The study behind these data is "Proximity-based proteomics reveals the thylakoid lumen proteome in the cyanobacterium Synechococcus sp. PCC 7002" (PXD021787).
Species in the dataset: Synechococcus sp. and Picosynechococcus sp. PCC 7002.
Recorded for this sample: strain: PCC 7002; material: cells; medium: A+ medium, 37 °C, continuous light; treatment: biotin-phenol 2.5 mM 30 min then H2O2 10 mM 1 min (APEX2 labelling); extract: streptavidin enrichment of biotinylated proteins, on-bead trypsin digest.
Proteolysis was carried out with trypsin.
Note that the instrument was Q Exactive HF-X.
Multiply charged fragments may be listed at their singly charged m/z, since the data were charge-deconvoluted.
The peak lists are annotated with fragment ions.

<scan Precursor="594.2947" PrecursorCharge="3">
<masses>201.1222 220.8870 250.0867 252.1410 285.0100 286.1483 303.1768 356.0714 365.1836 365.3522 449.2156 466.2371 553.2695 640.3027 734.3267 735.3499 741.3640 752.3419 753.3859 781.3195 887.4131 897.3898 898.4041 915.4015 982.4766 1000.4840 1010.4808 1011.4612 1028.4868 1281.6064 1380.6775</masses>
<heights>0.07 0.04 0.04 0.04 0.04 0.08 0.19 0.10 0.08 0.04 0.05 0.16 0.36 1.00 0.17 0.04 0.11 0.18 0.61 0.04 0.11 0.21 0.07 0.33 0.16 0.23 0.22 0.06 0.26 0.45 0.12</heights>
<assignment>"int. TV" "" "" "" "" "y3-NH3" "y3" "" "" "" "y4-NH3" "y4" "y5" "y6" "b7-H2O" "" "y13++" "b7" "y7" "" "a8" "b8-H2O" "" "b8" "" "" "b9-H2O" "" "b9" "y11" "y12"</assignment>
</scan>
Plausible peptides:
* EGLTVTEYIISSYGAR + a sodium ion in place of a proton (+21.982 Da) (site open): fairly confident, 90%